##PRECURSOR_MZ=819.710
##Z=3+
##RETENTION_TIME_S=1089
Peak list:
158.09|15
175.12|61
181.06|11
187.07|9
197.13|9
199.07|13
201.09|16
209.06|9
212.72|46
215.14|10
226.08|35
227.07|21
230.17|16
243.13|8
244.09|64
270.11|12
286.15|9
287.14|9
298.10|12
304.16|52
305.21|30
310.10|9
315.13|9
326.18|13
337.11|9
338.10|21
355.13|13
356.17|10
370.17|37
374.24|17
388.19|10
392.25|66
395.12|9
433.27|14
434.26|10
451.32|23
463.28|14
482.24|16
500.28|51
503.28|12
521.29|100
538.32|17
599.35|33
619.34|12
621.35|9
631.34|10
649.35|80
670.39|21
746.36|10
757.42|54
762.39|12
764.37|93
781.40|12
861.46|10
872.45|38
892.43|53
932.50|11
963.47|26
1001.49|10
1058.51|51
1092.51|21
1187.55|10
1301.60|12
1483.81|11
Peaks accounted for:
175.12 y1+ +R
304.16 y2+ +E
392.25 b1+ +(tmtpro)-S
521.29 b2+ +E
649.35 b3+ +Q
764.37 b4+ +D
892.43 b5+ +Q
963.47 b6+ +A
1092.51 b7+ +E
158.09 y1-NH3+
286.15 y2-H2O+
287.14 y2-NH3+
500.28 y4-CH4SO+
599.35 y5-CH4SO+
670.39 y6-CH4SO+
757.42 y7-CH4SO+
872.45 y8-CH4SO+
1001.49 y9-CH4SO+
1058.51 y10-CH4SO+
1187.55 y11-CH4SO+
1301.60 y12-CH4SO+
503.28 b2-H2O+
631.34 b3-H2O+
746.36 b4-H2O+
621.35 a3+
187.07 internal EG
201.09 internal AE
244.09 internal QD
315.13 internal DQA
305.21 tag ion
Rank 1: (tmtpro)-SEQDQAENEGEDSAVLM(ox)ER (strong)
Modified residues: a TMTpro tag on the N-terminus and oxidation on M17 | Explained intensity: 67% | Cleavages seen: 9 of 18 | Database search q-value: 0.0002 | Stretches of unproven order: N8-M17

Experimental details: Derived from Rattus norvegicus. Conditions of this sample: material: whole brain. Peptides were produced with trypsin as the protease. For these measurements the instrument was Orbitrap Fusion and fragmentation was done by HCD.